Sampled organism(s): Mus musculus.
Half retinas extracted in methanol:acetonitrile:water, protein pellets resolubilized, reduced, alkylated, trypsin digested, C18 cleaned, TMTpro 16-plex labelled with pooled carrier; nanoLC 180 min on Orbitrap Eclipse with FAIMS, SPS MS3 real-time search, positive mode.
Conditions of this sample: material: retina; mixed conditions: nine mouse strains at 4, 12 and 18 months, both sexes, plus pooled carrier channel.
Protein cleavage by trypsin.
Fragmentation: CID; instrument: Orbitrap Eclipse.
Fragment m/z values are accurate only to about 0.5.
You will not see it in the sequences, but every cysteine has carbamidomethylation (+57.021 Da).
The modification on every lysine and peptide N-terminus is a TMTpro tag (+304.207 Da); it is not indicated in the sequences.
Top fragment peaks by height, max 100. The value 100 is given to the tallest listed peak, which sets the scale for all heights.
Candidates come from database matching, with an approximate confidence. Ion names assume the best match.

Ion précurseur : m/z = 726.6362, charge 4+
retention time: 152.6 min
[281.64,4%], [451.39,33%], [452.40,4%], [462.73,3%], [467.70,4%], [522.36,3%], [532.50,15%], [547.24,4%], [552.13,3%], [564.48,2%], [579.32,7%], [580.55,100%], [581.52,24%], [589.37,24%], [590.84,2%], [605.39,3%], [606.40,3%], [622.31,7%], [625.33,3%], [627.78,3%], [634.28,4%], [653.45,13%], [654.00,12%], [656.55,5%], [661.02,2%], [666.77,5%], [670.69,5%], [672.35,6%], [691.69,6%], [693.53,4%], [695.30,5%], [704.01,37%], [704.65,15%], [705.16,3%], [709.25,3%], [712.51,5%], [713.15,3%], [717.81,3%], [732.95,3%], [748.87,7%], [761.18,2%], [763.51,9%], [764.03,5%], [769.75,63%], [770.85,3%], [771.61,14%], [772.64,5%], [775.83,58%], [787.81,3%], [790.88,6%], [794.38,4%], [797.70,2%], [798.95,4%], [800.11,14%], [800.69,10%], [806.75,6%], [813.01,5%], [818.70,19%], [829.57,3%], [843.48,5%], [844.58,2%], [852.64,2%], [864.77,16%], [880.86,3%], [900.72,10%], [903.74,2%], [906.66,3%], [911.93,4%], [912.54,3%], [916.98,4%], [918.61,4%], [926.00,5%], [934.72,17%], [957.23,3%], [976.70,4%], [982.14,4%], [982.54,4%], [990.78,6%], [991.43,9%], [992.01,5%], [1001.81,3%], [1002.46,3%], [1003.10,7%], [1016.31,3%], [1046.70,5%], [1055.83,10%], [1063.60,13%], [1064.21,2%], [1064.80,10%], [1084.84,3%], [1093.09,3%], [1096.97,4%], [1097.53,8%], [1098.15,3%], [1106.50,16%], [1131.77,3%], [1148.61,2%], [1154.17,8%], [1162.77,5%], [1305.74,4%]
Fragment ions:
451.39  y1
452.40  y1 iso1
532.50  b6 2+
580.55  y2
581.52  y2 iso1
653.45  b8 2+
693.53  y3
704.01  b9 2+
771.61  b4
772.64  b4 iso1
800.11  y11 2+
864.77  y12 2+
934.72  b5 or b13 2+
991.43  b14 2+
1055.83  b15 2+
1063.60  b6
1106.50  b16 2+
1305.74  b8
Peptide candidates:
  YGFVYELETGEQFLETIEK | near certain
Protein: Phosducin (Pdc, Q9QW08); Taxon: Mus musculus; Residues whose order the peaks leave open: Y1-V4, Y5-E6, G10-L14